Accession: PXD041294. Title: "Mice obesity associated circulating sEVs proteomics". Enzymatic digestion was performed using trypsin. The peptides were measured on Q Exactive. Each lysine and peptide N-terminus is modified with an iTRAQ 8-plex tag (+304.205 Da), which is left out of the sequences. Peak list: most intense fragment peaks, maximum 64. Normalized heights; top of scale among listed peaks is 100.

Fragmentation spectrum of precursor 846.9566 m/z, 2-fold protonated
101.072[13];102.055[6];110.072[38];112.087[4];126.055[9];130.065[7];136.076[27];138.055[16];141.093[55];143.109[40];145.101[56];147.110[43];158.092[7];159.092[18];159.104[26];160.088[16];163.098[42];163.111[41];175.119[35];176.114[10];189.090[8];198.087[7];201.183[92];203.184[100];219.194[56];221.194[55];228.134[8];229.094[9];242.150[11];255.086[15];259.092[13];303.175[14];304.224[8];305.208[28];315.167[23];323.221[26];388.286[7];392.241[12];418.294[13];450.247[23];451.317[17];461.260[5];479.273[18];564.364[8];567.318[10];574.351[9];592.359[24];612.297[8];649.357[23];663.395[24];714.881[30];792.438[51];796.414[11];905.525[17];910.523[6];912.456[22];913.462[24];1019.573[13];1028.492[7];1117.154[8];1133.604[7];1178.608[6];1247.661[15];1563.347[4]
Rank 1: SSIAELNNNIQSV
How sure: 0.99
PTMs: only the fixed ones
Formula: C64[13C]7H121N20[15N]O26
Calculated mass: 1691.8997 Da
Share of listed intensity explained: 17%
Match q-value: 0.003
Peptide ends: one end was not made by the enzyme
What each peak is: 792.438 -> b5; 592.359 -> b3; 663.395 -> b4; 315.167 -> y3-H2O; 479.273 -> b2; 905.525 -> b6; 1247.661 -> b9; 101.072 -> imm Q; 1019.573 -> b7; 392.241 -> b1; 574.351 -> b3-H2O; 564.364 -> a3; 1133.604 -> b8; 102.055 -> imm E; 461.260 -> b2-H2O